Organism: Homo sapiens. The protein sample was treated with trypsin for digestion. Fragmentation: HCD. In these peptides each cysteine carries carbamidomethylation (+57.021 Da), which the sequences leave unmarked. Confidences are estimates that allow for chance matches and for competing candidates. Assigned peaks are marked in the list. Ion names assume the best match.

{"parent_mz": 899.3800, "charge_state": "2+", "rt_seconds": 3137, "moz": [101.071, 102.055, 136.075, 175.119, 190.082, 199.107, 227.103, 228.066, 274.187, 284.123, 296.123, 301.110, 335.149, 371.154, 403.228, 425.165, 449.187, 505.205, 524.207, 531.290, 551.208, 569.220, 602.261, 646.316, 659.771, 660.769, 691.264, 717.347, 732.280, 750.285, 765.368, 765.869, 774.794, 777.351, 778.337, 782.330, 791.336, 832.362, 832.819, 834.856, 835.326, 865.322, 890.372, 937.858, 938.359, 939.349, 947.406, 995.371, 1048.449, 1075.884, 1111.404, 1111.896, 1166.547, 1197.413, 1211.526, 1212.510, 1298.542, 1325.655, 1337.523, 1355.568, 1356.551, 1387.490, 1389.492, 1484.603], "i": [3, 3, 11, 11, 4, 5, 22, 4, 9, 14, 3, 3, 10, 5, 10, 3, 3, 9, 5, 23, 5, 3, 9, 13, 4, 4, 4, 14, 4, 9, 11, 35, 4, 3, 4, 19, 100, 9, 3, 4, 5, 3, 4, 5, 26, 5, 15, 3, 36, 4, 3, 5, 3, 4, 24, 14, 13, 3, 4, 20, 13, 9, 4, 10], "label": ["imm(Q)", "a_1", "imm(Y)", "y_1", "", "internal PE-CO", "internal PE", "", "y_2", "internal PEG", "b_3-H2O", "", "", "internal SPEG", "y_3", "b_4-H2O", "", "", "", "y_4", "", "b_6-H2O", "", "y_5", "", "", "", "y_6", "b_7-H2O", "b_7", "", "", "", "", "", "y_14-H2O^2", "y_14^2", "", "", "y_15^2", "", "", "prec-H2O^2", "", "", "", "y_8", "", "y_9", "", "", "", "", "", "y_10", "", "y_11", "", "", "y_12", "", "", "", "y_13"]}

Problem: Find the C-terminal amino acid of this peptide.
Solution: The residue is arginine (R).

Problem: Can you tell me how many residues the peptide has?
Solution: Its length is 16 residues.

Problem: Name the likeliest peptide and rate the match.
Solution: ESPEGSYTDDAN(deam)QEVR (strong)

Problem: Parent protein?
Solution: Formin-binding protein 1-like (FNBP1L, Q5T0N5), residues 500 to 515.

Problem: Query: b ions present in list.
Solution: b7.

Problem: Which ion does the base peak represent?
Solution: m/z 791.336 is assigned as y_14^2, that is, the last 14 residues (PEGSYTDDANQEVR), charge 2+.

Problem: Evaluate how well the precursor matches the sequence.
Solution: A theoretical m/z of 899.3741 puts the error at +6.5 ppm.